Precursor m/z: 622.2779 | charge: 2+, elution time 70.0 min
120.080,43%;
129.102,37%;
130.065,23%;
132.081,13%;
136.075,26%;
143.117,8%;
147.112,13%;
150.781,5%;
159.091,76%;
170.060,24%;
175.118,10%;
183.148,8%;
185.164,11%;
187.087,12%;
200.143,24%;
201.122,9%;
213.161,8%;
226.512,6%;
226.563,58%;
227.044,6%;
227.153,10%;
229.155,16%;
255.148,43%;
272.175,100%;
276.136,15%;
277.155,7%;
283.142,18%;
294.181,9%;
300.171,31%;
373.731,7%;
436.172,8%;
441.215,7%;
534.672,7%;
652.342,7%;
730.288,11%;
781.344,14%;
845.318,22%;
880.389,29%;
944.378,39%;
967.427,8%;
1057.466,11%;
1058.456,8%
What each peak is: a2 = 272.175, W immonium = 159.091, F immonium = 120.080, y7 = 944.378, b2 = 300.171, y7-CH4SO = 880.389, y6 = 845.318, int(M[Oxidation]K) = 276.136, y8 = 1057.466, y5 = 730.288, int(LV-CO) = 185.164, y2 = 294.181, int(LV) = 213.161, y3 = 441.215, y2-NH3 = 277.155
Peptide call: WLVDEC[Carbamidomethyl]M[Oxidation]KF
P(correct): 0.99
Modified residues: carbamidomethylation on C6 and oxidation on M7 | Molecular formula: C56H82N12O16S2 | Precursor error: -0.1 ppm | From protein: Ornithine carbamoyltransferase (argF, A0ABX5QQI8) | Protein positions: 196-204 | Protein's organism: Fervidobacterium changbaicum | Measured neutral mass: 1242.541 Da | Specificity: one end was not made by the enzyme | Order taken from the database: E5-C6, K8-F9

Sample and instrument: Material from Fervidobacterium changbaicum was analysed. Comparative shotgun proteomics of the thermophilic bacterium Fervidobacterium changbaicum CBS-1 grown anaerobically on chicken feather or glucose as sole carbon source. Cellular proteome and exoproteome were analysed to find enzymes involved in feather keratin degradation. Conditions of this sample: strain: CBS-1; genome: CP026721. The sample was digested using trypsin. These spectra were measured on Orbitrap Exploris 480.